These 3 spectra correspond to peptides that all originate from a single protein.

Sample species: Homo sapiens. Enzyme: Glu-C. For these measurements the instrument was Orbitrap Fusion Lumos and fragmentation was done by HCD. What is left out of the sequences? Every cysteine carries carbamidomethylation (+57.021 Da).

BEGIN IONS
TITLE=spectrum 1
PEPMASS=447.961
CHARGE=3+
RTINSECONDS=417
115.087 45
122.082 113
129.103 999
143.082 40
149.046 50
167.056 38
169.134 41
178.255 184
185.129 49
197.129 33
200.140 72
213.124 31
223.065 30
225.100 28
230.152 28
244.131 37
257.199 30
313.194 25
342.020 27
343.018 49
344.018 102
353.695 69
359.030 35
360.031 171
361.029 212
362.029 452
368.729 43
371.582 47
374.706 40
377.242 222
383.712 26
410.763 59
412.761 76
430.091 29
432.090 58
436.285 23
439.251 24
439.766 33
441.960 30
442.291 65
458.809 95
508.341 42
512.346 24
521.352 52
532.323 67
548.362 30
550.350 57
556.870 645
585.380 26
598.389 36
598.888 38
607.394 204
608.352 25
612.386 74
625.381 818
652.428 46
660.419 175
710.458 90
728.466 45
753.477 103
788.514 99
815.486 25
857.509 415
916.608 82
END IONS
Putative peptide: KTPVKKKARKSA [high]
Marked peaks: b2-NH3 (213.12), b2 (230.15), y10+++ (371.58), prec-H2O+++ (441.96), prec-NH3+++ (442.29), y8++ (458.81), y9++ (508.34), y5 (532.32), y10-NH3++ (548.36), y10++ (556.87), y11-H2O++ (598.39), y11-H2O++ iso1 (598.89), y11++ (607.39), y6 (660.42), y7 (788.51), y8 (916.61)

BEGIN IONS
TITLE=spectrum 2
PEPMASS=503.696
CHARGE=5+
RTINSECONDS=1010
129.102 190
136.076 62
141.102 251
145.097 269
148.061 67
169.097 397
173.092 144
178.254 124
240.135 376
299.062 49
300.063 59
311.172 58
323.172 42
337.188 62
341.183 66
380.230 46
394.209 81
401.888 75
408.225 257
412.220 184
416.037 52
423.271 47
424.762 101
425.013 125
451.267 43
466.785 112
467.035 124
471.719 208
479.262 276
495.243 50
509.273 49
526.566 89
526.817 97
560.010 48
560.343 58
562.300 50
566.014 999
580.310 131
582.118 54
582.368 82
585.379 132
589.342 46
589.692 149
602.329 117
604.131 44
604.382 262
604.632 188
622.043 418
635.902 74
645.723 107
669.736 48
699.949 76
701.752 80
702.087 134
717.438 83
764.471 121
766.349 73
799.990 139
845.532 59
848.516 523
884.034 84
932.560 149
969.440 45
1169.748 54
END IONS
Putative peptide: TAPAAPAAPAPAEKTPVKKKARKSAG [high]
Marked peaks: int(AP-CO) (141.10), a2 (145.10), int(AP) (169.10), b2 (173.09), int(APA) (240.14), int(APAA) (311.17), b4-H2O (323.17), int(PAAP) (337.19), b4 (341.18), b5-H2O (394.21), int(PAAPA) (408.23), b5 (412.22), y8++ (423.27), int(PAAPAA) (479.26), b6 (509.27), b7-H2O (562.30), y16+++ (566.01), b7 (580.31), y11++ (585.38), y6 (589.34), y17+++ (589.69), y18+++ (622.04), y12++ (635.90), y19+++ (645.72), y13++ (699.95), y21+++ (701.75), y21+++ iso1 (702.09), y7 (717.44), y14++ (764.47), y15++ (799.99), y8 (845.53), y16++ (848.52), y17++ (884.03), y18++ (932.56), y11 (1169.75)

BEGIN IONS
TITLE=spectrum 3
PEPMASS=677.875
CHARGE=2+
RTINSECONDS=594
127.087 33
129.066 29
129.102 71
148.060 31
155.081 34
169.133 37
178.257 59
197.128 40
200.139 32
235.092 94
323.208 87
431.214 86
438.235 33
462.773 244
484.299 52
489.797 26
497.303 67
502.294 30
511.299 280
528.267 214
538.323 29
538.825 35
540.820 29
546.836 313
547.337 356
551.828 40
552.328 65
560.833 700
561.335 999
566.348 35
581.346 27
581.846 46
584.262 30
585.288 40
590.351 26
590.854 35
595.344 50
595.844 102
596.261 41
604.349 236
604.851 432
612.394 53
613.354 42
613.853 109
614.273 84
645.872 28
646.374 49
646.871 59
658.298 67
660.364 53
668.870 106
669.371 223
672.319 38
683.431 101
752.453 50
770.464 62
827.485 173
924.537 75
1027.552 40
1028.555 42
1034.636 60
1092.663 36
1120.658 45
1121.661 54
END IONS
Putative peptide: GAAKRKASGPPVSE [high]
Marked peaks: int(GP-CO) (127.09), b2 (129.07), y1 (148.06), int(GP) (155.08), int(PV-CO) (169.13), int(PV) (197.13), int(AK) (200.14), y2 (235.09), y4 (431.21), b10++ (462.77), b5 (484.30), b11-H2O++ (502.29), b11++ (511.30), y5 (528.27), b12-H2O++ (551.83), b12++ (560.83), y6 (585.29), b13-H2O++ (595.34), b13++ (604.35), b6 (612.39), prec-H2O++ (668.87), y7 (672.32), b7 (683.43), b8-H2O (752.45), b8 (770.46), b9 (827.49), b10 (924.54), y10 (1027.55), y10 iso1 (1028.56), a12 (1092.66), b12 (1120.66), b12 iso1 (1121.66)

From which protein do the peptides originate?
Histone H1.4 (H1-4, P10412).

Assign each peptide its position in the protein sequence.
TAPAAPAAPAPAEKTPVKKKARKSAG (4-29), KTPVKKKARKSA (17-28), GAAKRKASGPPVSE (29-42).

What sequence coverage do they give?
In residues: 39 of 219, or 18%.